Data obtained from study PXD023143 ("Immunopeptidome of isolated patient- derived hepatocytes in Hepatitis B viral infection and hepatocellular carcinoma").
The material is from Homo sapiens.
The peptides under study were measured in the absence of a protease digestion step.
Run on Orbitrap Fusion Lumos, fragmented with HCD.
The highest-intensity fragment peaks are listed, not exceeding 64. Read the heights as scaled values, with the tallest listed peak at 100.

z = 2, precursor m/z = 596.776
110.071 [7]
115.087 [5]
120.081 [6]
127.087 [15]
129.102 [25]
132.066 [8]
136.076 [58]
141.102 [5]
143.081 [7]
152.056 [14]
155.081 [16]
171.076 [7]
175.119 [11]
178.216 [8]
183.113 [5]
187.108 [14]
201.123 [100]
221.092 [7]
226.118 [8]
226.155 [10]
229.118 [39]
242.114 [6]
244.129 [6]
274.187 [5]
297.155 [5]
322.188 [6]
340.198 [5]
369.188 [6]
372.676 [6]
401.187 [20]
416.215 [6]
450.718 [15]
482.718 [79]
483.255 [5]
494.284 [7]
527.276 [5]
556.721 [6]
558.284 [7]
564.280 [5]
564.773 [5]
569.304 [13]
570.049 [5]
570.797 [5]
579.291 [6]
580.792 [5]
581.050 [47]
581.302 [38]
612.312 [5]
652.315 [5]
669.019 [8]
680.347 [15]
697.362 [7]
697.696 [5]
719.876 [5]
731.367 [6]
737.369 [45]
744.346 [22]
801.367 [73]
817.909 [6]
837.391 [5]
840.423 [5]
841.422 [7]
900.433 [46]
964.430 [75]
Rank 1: DIYGGEM[+15.9949]HVR (confidence 99%)
Explained intensity: 62%
Bond coverage: 6 of 9
Protein match: Occludin (OCLN, Q16625)
Location: 27-36
Species: Homo sapiens
Order not fixed by the main ion series: D1-I2, G5-E6, M7-H8
Fragment matches: 110.071 is immonium H, 136.076 is immonium Y, 175.119 is y1+, 201.123 is a2+, 221.092 is internal YG, 229.118 is b2+, 274.187 is y2+, 369.188 is y7-CH4SO++, 372.676 is y6++, 401.187 is y7++, 450.718 is y8-CH4SO++, 482.718 is y8++, 494.284 is y4-CH4SO+, 558.284 is y4+, 564.773 is precursor-CH4SO++, 680.347 is y6-CH4SO+, 737.369 is y7-CH4SO+, 744.346 is y6+, 801.367 is y7+, 900.433 is y8-CH4SO+, 964.430 is y8+